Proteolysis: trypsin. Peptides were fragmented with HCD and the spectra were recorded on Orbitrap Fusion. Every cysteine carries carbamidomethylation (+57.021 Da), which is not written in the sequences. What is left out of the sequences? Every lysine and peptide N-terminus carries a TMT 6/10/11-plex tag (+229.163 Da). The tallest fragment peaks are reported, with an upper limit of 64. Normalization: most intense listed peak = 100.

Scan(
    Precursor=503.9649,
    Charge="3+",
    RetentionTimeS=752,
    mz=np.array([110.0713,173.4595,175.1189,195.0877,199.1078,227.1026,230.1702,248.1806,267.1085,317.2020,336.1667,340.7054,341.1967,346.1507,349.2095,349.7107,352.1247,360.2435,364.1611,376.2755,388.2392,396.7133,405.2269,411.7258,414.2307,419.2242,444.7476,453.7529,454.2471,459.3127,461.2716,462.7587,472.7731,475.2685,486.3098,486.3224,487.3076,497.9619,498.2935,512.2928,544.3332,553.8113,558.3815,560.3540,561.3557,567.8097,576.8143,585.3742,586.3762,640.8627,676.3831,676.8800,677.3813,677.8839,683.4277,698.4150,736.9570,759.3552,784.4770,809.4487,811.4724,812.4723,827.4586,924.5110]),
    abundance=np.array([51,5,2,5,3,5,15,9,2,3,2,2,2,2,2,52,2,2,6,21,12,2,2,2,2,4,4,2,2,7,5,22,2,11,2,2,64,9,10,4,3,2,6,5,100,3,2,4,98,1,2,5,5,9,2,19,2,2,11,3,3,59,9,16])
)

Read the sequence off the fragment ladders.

From precursor m/z 503.9649 and charge 3+, the neutral mass comes to 1508.873 Da.

The y-ion series, read from the C-terminus, with a start of 19.018 (water plus a proton):
y1 376.2755: +357.2577 = K(+229.16)
y3 561.3557: +185.0802 = a gap, perhaps A + N, or G + Q
y4 698.4150: +137.0593 = H
y5 827.4586: +129.0436 = E
y6 924.5110: +97.0524 = P
MH+ minus the last y ion: 585.37 = a gap of unknown composition

b series, N-terminal end first, starting from the mass of a proton (1.007):
b1 317.2020: +316.1947 = S with the terminal +229.16
b2 388.2392: +71.0372 = A
b3 487.3076: +99.0684 = V
b4 586.3762: +99.0686 = V
b5 683.4277: +97.0515 = P
b6 812.4723: +129.0446 = E

These singly charged ions give only part of the sequence: SAVVPEH(185.0802 Da)K.

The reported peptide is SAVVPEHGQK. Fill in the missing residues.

185.0802 Da is GQ, whose residues add up to 185.080.
The peptide's calculated mass is 1508.872 Da.

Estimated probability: 0.99
Assigned peaks: 561.3557 -> y3 | 586.3762 -> b4 | 487.3076 -> b3 | 812.4723 -> b6 | 349.7107 -> y4^2 | 110.0713 -> imm. H | 462.7587 -> y6^2 | 376.2755 -> y1 | 698.4150 -> y4 | 924.5110 -> y6 | 230.1702 -> cleaved tag | 388.2392 -> b2 | 475.2685 -> b7^2 | 784.4770 -> a6 | 498.2935 -> precursor-17^3 | 497.9619 -> precursor-18^3 | 827.4586 -> y5 | 459.3127 -> a3 | 558.3815 -> a4 | 364.1611 -> internal-PEH | 227.1026 -> internal-PE | 195.0877 -> internal-HG | 512.2928 -> y7^2 | 544.3332 -> y3-17 | 199.1078 -> internal-PE-28 | 317.2020 -> b1 | 809.4487 -> y5-18 | 567.8097 -> b9^2 | 405.2269 -> y5-18^2 | 267.1085 -> internal-EH | 346.1507 -> internal-PEH-18 | 453.7529 -> y6-18^2 | 414.2307 -> y5^2 | 683.4277 -> b5 | 486.3224 -> y2-18 | 341.1967 -> y4-17^2 | 360.2435 -> a2 | 454.2471 -> y6-17^2